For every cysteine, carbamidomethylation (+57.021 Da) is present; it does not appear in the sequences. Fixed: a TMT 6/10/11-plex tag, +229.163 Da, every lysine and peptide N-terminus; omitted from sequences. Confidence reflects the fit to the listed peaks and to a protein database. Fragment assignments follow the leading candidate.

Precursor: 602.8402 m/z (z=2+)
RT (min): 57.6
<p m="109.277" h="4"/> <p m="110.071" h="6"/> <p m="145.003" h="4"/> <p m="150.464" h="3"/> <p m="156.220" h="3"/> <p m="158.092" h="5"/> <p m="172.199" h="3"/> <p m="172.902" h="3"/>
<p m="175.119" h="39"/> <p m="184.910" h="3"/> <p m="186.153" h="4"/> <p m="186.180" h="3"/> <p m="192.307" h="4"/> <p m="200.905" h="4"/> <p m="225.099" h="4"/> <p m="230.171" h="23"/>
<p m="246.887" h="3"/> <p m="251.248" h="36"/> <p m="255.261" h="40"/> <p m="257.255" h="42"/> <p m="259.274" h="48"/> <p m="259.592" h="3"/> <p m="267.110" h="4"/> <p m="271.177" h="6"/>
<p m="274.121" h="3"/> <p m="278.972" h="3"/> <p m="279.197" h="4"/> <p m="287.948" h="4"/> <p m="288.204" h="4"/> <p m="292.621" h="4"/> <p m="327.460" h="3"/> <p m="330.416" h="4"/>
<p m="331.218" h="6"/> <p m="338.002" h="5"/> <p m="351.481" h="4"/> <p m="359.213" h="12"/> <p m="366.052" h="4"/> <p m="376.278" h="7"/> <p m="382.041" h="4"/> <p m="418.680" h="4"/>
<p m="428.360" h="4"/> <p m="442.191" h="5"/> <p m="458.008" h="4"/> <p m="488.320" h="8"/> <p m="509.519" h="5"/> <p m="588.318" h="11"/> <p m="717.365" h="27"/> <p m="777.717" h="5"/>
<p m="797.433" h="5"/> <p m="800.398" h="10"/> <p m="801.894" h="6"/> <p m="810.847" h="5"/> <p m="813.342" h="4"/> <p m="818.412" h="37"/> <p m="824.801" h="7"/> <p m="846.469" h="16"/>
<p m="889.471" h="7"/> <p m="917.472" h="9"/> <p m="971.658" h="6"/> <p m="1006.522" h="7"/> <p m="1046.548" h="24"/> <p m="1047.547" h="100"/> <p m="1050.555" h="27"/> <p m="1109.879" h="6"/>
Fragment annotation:
* 175.119 = y1
* 288.204 = y2
* 488.320 = y4
* 846.469 = y7
* 359.213 = b1
* 588.318 = b3
* 717.365 = b4
* 818.412 = b5
* 917.472 = b6
* 158.092 = y1-NH3
* 271.177 = y2-NH3
* 800.398 = b5-H2O
* 331.218 = a1
* 230.171 = tag ion
Rank 1: ETQETVLR, 95%
Modified residues: only the fixed ones; Molecular formula: C48[13C]4H90N13[15N]O18; Precursor mass error: -0.3 ppm; Bonds covered: 6 of 7; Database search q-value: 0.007; Protein's organism: Mytilus galloprovincialis

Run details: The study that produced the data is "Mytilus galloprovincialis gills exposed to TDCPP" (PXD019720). Sample species: Mytilus galloprovincialis. Sample conditions: run type: fraction series; material: gills; mixed conditions: control, solvent control (acetone) and TDCPP 10 µg/L at 7 and 28 days; extract: high pH reversed-phase peptide fraction; fraction: fraction 1. Peptides were produced with trypsin as the protease. Instrument of acquisition: LTQ Orbitrap Elite.